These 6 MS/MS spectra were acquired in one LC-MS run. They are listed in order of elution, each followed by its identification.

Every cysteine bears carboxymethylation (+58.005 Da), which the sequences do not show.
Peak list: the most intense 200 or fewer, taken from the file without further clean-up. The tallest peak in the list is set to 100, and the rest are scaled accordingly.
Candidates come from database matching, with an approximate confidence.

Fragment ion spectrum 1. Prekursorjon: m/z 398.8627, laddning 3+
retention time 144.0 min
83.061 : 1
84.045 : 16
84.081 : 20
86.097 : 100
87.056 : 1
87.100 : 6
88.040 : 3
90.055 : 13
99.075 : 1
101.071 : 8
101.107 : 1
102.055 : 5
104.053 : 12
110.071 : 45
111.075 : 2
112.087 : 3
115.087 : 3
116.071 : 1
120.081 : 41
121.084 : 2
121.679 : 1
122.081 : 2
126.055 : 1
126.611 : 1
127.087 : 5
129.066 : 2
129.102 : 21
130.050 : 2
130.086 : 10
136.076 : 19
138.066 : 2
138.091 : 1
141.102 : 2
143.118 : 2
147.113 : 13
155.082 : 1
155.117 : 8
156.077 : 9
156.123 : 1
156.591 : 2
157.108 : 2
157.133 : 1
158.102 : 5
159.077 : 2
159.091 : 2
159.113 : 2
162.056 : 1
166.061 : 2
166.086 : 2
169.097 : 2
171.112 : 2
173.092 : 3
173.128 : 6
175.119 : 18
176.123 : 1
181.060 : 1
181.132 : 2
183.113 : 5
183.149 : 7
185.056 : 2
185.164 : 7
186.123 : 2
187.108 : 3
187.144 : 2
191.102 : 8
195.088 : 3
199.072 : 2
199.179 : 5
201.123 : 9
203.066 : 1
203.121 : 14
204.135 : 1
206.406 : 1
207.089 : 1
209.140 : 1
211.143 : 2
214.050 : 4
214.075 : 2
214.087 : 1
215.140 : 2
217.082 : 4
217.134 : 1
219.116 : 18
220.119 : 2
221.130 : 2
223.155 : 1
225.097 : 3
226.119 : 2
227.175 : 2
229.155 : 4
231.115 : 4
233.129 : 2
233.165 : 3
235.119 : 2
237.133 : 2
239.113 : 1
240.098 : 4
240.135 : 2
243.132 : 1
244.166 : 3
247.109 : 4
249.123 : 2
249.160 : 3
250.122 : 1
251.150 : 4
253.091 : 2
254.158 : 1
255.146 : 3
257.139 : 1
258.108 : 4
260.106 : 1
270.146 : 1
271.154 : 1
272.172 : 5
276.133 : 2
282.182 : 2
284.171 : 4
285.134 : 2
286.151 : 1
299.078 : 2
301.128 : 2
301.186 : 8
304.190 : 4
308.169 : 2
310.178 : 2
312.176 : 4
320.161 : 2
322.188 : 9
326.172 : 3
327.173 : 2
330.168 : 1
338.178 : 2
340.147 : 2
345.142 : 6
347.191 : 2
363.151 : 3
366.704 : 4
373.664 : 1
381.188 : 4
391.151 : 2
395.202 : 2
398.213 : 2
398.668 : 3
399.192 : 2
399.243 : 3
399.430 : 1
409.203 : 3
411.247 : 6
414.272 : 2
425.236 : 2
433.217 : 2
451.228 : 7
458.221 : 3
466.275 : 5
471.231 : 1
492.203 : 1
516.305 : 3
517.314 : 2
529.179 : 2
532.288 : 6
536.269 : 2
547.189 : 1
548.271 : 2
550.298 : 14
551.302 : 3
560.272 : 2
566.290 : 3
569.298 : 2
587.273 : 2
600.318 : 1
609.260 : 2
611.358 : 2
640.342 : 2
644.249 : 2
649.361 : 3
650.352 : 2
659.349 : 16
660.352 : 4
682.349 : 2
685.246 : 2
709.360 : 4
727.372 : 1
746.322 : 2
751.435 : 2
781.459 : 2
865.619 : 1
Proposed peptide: HCTFPHLPGK
Probability correct: 0.85
Mods: only the fixed ones | Backbone bonds with an ion: 7 of 9 | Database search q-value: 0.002 | Precursor neutral mass: 1193.566 Da
Matched peaks:
- imm(K-NH3), 84.08
- imm(L/I), 86.10
- imm(L/I) iso1, 87.10
- imm(K), 101.11
- imm(H), 110.07
- imm(H) iso1, 111.08
- imm(F), 120.08
- imm(F) iso1, 121.08
- y1-H2O, 129.10
- y1-NH3, 130.09
- y1, 147.11
- y2-H2O, 186.12
- y2-NH3, 187.11
- y2, 204.14
- b2, 299.08
- y3, 301.19
- b6^2+, 391.15
- y4, 414.27
- b4-H2O, 529.18
- b4, 547.19
- b5, 644.25

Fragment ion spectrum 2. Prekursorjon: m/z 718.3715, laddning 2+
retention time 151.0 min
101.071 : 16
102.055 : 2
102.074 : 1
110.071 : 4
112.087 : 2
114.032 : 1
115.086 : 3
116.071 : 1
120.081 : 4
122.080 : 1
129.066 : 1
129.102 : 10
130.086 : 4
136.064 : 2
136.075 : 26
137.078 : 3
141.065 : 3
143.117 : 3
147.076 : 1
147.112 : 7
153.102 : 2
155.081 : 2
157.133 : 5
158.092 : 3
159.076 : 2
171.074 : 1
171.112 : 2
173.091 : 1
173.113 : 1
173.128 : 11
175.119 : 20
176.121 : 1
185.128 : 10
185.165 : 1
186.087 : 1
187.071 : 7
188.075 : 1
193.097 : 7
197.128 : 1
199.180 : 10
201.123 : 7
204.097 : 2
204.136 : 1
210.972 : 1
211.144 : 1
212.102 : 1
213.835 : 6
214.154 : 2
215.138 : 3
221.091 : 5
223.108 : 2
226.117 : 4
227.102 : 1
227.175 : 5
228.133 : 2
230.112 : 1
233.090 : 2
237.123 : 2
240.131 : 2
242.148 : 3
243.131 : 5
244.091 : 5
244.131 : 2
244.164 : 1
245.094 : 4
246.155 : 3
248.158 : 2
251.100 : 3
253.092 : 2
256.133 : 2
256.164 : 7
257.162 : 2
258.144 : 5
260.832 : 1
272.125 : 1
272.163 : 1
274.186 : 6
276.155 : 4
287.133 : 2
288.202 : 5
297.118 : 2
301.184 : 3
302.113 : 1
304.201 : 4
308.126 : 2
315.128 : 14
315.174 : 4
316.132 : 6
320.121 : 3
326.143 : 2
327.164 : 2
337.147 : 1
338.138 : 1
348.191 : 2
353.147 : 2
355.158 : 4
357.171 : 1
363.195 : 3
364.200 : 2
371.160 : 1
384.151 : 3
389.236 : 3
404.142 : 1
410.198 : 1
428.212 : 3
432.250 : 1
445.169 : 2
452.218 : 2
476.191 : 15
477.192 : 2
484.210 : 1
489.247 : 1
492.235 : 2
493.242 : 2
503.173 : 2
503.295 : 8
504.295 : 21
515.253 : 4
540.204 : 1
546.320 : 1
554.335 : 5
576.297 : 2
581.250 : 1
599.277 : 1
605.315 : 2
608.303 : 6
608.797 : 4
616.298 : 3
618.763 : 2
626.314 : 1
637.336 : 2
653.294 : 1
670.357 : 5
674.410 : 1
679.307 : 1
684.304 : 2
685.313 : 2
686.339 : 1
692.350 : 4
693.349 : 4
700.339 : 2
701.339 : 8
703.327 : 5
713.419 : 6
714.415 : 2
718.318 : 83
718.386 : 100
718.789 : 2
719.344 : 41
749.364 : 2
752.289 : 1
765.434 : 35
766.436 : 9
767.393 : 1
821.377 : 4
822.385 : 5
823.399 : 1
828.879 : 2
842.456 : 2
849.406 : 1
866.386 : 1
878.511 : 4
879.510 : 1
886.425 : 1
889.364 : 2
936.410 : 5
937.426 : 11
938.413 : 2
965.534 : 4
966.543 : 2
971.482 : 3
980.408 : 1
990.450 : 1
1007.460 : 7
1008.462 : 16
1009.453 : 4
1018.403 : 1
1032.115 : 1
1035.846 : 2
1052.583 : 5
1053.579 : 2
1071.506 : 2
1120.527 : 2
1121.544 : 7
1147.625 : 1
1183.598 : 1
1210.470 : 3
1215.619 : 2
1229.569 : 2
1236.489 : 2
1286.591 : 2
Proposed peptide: GYYSSLPNPRPGK
Probability correct: 0.99
Mods: none | Backbone bonds with an ion: 9 of 12 | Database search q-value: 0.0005 | Precursor neutral mass: 1434.728 Da
Matched peaks:
- imm(R-NH3), 112.09
- y1-H2O, 129.10
- y1-NH3, 130.09
- imm(Y), 136.08
- imm(Y) iso1, 137.08
- y1, 147.11
- a2, 193.10
- y2, 204.14
- b2, 221.09
- y3, 301.18
- b3, 384.15
- b5-H2O, 540.20
- y5, 554.34
- b6-H2O, 653.29
- y7, 765.43
- y7 iso1, 766.44
- y8, 878.51
- y8 iso1, 879.51
- y9, 965.53
- y9 iso1, 966.54
- y10, 1052.58
- y10 iso1, 1053.58

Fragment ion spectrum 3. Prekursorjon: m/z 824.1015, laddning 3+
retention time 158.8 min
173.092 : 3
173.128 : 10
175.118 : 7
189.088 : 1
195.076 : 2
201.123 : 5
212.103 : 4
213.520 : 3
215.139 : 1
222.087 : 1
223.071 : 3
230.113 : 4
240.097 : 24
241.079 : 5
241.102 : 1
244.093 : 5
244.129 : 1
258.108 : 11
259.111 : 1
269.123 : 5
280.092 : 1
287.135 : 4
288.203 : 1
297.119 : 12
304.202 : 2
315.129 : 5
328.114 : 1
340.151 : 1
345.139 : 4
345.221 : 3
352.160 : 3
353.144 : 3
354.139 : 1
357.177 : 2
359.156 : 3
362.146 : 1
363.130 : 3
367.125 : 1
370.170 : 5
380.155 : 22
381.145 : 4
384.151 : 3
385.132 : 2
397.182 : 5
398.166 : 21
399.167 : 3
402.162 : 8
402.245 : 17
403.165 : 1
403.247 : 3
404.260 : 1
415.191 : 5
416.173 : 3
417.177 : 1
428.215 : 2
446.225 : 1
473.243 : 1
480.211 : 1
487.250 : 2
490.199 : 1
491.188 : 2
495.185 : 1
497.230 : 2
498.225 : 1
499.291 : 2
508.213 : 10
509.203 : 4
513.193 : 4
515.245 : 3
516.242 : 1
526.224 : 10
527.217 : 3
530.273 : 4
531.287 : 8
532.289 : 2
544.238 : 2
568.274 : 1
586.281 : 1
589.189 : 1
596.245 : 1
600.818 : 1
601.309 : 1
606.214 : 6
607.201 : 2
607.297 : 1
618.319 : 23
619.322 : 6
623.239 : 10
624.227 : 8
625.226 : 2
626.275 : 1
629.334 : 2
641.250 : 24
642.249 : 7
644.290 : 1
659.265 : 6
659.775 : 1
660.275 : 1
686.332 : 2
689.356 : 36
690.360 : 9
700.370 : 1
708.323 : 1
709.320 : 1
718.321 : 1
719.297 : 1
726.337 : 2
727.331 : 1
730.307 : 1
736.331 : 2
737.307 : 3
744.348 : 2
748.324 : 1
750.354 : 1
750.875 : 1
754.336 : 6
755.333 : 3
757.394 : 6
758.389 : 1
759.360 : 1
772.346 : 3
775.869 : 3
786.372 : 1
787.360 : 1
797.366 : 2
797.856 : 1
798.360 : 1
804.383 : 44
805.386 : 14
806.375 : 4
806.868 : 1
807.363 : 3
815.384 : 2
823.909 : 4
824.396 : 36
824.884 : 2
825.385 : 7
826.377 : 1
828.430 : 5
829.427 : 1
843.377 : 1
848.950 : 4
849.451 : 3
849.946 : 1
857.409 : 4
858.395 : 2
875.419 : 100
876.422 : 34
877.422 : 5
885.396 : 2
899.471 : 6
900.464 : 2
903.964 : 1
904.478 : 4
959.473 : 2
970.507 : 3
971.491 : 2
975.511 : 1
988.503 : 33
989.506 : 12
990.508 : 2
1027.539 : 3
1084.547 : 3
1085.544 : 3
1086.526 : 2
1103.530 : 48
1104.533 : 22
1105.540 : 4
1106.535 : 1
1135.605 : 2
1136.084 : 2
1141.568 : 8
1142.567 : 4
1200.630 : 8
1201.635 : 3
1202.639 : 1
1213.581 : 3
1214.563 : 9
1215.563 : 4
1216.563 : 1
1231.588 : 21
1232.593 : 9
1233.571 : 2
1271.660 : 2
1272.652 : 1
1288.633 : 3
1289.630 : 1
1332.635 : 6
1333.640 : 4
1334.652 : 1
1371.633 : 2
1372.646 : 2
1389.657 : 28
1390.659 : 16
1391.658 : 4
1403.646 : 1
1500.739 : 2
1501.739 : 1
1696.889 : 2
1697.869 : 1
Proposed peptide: TVTSGSIQPVTQAPQAGQTVDTKR
Probability correct: 0.90
Mods: none | Backbone bonds with an ion: 11 of 23 | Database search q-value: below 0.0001 | Precursor neutral mass: 2469.283 Da
Matched peaks:
- a2, 173.13
- y1, 175.12
- b2, 201.12
- y3, 404.26
- b5-H2O, 428.22
- b5, 446.23
- b6-H2O, 515.25
- y11^2+, 600.82
- y13^2+, 700.37
- y22^3+, 757.39
- y16^2+, 848.95
- y16^2+ iso1, 849.45
- y16^2+ iso2, 849.95
- y17-H2O^2+, 903.96
- y8, 904.48
- b10, 970.51
- y9, 975.51
- y11, 1200.63
- y11 iso1, 1201.64
- y11 iso2, 1202.64
- y12, 1271.66
- y12 iso1, 1272.65
- y16, 1696.89

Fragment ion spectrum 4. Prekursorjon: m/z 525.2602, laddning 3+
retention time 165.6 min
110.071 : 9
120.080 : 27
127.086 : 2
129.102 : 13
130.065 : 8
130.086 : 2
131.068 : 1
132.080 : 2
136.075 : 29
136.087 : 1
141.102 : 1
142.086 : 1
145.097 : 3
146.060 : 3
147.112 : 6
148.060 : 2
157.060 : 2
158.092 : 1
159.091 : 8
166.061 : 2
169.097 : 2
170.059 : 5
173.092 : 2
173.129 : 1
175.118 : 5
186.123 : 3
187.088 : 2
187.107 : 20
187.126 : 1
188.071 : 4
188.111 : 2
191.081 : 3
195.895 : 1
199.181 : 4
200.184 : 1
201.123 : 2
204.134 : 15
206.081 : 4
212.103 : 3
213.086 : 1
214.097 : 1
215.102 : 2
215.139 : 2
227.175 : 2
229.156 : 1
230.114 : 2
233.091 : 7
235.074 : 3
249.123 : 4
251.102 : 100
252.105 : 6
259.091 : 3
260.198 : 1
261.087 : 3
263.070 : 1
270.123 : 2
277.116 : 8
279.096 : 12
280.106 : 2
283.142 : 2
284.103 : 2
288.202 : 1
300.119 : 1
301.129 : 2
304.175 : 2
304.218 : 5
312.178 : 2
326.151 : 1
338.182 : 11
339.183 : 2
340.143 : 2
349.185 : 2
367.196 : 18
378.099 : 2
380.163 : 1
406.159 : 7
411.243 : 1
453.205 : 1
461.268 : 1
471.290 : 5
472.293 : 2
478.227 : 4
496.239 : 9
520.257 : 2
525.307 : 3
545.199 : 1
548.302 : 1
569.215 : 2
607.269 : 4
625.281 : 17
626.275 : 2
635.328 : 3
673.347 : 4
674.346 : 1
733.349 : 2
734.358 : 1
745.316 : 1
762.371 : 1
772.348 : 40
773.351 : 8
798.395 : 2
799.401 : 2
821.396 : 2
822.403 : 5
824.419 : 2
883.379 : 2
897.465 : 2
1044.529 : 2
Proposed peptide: WNQTFVYSHVHR
Probability correct: 0.99
Mods: none | Backbone bonds with an ion: 9 of 11 | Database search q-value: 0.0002 | Precursor neutral mass: 1572.759 Da
Matched peaks:
- imm(H), 110.07
- imm(F), 120.08
- imm(Y), 136.08
- y1-NH3, 158.09
- imm(W), 159.09
- y1, 175.12
- b2-NH3, 284.10
- b2, 301.13
- y2, 312.18
- y3, 411.24
- y4, 548.30
- y5, 635.33
- y6, 798.40
- y6 iso1, 799.40
- y7, 897.47
- y8, 1044.53
Further peaks fit a co-eluting peptide: DYFEEYGK/2 at m/z 525.72, with y1 147.11, y2 204.13, b2 279.10, y3 367.20, y4 496.24, y5 625.28, y6 772.35

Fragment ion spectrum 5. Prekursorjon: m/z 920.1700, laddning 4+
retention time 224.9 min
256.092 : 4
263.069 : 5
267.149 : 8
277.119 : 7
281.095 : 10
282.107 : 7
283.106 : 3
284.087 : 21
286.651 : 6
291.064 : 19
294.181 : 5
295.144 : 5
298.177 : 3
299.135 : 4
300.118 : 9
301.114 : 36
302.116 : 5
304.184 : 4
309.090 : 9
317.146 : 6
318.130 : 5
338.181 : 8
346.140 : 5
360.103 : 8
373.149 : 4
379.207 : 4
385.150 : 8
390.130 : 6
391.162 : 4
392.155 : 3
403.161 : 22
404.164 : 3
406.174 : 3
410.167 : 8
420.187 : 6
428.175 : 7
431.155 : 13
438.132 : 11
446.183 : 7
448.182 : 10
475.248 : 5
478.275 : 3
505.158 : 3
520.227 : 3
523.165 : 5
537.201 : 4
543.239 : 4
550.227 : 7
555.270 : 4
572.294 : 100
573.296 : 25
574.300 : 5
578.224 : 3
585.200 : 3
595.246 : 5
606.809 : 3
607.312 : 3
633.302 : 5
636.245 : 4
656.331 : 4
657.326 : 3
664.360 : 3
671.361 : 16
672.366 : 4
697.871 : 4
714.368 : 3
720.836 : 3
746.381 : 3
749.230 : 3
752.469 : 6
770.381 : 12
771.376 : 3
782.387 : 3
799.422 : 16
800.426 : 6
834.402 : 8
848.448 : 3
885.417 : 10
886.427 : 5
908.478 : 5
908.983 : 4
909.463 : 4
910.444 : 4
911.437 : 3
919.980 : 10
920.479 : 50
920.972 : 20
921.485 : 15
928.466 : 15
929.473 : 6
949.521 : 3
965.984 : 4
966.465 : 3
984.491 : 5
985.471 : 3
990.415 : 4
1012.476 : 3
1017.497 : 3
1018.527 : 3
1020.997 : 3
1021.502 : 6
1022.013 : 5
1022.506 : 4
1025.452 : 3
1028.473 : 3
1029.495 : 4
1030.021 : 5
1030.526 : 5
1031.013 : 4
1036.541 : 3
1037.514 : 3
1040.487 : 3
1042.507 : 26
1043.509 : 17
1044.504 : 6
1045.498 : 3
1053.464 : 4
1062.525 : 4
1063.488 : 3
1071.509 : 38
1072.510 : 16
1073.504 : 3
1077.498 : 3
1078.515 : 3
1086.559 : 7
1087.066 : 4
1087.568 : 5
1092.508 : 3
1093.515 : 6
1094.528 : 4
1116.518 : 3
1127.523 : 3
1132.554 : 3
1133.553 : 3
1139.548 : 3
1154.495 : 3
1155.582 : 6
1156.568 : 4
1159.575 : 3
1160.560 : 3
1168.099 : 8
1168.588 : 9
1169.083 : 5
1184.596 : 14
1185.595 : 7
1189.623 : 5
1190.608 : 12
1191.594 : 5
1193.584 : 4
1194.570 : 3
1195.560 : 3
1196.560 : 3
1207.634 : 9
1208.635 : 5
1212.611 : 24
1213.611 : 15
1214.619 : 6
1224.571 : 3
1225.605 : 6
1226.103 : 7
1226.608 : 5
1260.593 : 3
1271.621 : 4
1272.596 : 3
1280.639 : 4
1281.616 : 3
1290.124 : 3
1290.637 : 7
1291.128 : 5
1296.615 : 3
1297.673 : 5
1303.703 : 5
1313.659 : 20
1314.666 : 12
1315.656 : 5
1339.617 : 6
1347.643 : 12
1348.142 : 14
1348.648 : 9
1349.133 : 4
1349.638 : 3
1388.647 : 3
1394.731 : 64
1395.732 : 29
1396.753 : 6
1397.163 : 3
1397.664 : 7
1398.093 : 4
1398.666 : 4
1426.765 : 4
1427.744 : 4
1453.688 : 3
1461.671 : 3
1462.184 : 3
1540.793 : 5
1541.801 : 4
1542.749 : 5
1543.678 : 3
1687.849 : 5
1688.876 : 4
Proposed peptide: GNEFFCEVDEDYIQDKFNLTGLNEQVPHYR
Probability correct: 0.99
Mods: only the fixed ones | Backbone bonds with an ion: 24 of 29 | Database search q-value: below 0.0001 | Precursor neutral mass: 3676.651 Da
Matched peaks:
- int. CE-CO, 263.07
- y6^3+, 267.15
- int. EF, 277.12
- int. FC-CO, 281.10
- b3-H2O, 283.11
- b3-NH3, 284.09
- y4^2+, 286.65
- int. CE, 291.06
- int. FF, 295.14
- b3, 301.11
- b3 iso1, 302.12
- int. FC, 309.09
- y2, 338.18
- int. DED, 360.10
- int. NEF-H2O, 373.15
- int. CEV, 390.13
- int. NEF, 391.16
- a4, 420.19
- b4-NH3, 431.16
- int. FCE, 438.13
- b4, 448.18
- y3, 475.25
- int. CEVD, 505.16
- int. DEDY, 523.17
- int. FCEV, 537.20
- y4-NH3, 555.27
- y4, 572.29
- y4 iso1, 573.30
- y4 iso2, 574.30
- b5-NH3, 578.22
- int. EFFC, 585.20
- b5, 595.25
- y10^2+, 606.81
- y10^2+ iso1, 607.31
- y11^2+, 657.33
- y5, 671.36
- y5 iso1, 672.37
- y6-NH3, 782.39
- y6, 799.42
- y6 iso1, 800.43
- y15^2+, 908.48
- y15^2+ iso1, 908.98
- y7-H2O, 910.44
- y7, 928.47
- y7 iso1, 929.47
- y16^2+, 965.98
- y17-NH3^2+, 1021.50
- y25^3+, 1028.47
- y17^2+, 1030.02
- y17^2+ iso1, 1030.53
- y8, 1042.51
- y8 iso1, 1043.51
- y8 iso2, 1044.50
- y26^3+, 1077.50
- y18^2+, 1086.56
- y18^2+ iso1, 1087.07
- y18^2+ iso2, 1087.57
- y9, 1155.58
- y19-NH3^2+, 1159.58
- y19^2+, 1168.10
- y10, 1212.61
- y10 iso1, 1213.61
- y10 iso2, 1214.62
- y20^2+, 1225.61
- y20^2+ iso1, 1226.10
- y20^2+ iso2, 1226.61
- y21-NH3^2+, 1281.62
- y21^2+, 1290.12
- y11-NH3, 1296.62
- y11, 1313.66
- y11 iso1, 1314.67
- y22^2+, 1347.64
- y22^2+ iso1, 1348.14
- y22^2+ iso2, 1348.65
- y23-NH3^2+, 1388.65
- y23^2+, 1397.16
- y23^2+ iso1, 1397.66
- y13, 1540.79
- y13 iso1, 1541.80
- y14, 1687.85

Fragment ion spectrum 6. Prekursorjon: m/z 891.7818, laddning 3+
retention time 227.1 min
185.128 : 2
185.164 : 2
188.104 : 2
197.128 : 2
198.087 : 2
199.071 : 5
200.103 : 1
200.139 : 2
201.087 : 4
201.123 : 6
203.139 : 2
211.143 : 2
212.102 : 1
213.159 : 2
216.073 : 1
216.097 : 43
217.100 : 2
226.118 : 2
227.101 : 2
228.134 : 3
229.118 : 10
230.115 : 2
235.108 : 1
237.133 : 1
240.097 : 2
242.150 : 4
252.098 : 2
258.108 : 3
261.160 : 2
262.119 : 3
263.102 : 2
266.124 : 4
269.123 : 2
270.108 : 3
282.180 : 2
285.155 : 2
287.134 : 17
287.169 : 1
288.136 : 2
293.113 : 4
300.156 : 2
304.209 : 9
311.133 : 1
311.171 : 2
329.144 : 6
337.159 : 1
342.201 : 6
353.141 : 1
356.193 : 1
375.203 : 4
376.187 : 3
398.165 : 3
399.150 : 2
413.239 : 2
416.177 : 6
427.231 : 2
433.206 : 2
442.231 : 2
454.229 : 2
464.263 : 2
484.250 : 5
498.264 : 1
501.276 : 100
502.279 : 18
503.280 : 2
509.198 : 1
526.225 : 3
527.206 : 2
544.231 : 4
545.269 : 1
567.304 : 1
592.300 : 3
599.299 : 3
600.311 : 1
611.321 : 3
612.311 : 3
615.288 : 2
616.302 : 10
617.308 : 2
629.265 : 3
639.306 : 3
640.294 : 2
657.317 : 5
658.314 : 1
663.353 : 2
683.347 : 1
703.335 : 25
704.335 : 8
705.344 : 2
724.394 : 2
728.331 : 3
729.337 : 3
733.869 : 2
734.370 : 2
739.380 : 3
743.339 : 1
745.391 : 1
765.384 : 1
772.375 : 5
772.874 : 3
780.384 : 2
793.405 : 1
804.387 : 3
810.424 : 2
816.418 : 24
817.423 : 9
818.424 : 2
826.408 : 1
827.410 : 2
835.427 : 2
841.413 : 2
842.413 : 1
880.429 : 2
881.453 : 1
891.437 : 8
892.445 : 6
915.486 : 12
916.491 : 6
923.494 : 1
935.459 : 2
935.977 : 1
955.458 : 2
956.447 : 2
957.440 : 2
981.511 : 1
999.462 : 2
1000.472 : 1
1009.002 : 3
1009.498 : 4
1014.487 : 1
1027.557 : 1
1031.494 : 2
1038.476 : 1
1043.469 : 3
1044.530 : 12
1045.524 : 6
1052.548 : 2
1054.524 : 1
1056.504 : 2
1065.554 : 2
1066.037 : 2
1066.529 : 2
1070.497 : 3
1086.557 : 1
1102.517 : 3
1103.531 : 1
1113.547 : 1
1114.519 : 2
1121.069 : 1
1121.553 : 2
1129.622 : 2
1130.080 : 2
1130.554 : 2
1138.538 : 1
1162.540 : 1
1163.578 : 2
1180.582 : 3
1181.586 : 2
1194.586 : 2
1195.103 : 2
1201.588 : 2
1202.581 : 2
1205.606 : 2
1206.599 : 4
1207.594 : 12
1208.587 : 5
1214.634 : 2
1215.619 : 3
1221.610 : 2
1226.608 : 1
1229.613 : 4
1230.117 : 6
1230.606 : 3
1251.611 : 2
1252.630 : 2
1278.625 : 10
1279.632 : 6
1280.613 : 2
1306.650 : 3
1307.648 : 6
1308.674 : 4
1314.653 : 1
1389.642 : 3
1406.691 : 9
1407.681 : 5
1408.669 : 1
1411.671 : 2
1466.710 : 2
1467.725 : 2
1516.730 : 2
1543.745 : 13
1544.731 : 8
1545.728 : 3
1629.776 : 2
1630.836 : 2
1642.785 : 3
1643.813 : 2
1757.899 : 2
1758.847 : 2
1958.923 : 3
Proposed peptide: SQAEQLFNLVHQAYEVLSDPQTR
Probability correct: 0.99
Mods: none | Backbone bonds with an ion: 16 of 22 | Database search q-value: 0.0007 | Precursor neutral mass: 2672.324 Da
Matched peaks:
- int. LV-CO, 185.16
- a2, 188.10
- b2-H2O, 198.09
- b2-NH3, 199.07
- int. QA, 200.10
- int. NL-CO, 200.14
- int. AE, 201.09
- int. LS, 201.12
- int. QT-H2O, 212.10
- int. LV, 213.16
- b2, 216.10
- b2 iso1, 217.10
- int. PQ, 226.12
- int. NL, 228.13
- int. EV, 229.12
- int. QT, 230.12
- int. AY, 235.11
- int. VH, 237.13
- int. EQ-H2O, 240.10
- int. QL, 242.15
- int. EQ, 258.11
- int. LF, 261.16
- int. FN, 262.12
- int. HQ, 266.12
- b3-H2O, 269.12
- b3-NH3, 270.11
- b3, 287.13
- b3 iso1, 288.14
- int. YE, 293.11
- int. QAE-H2O, 311.13
- int. QAE, 329.14
- int. HQA, 337.16
- int. EVL, 342.20
- int. LFN, 375.20
- b4-H2O, 398.17
- b4-NH3, 399.15
- b4, 416.18
- int. AEQL, 442.23
- int. NLVH, 464.26
- y4-NH3, 484.25
- y4, 501.28
- y4 iso1, 502.28
- y4 iso2, 503.28
- b5-H2O, 526.23
- b5-NH3, 527.21
- b5, 544.23
- y5, 616.30
- y5 iso1, 617.31
- b6-H2O, 639.31
- b6-NH3, 640.29
- b6, 657.32
- b6 iso1, 658.31
- y6, 703.34
- y6 iso1, 704.34
- y6 iso2, 705.34
- b13^2+, 733.87
- b13^2+ iso1, 734.37
- y13^2+, 772.38
- y13^2+ iso1, 772.87
- b7, 804.39
- y7, 816.42
- y7 iso1, 817.42
- y7 iso2, 818.42
- y8, 915.49
- y8 iso1, 916.49
- y17^2+, 1009.00
- y17^2+ iso1, 1009.50
- b9-NH3, 1014.49
- y9, 1044.53
- y18^2+, 1065.55
- b10-NH3, 1113.55
- y19-NH3^2+, 1121.07
- y10, 1207.59
- y10 iso1, 1208.59
- y21^2+, 1229.61
- y21^2+ iso1, 1230.12
- y11, 1278.63
- y11 iso1, 1279.63
- y12, 1406.69
- y13, 1543.75
- b15, 1758.85

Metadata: The study covers Callithrix jacchus and Mus musculus. Experimental condition: health: normal; time: adult; extract: postsynaptic density fraction. Digestion was done with trypsin. Instrument: Q Exactive HF-X, HCD.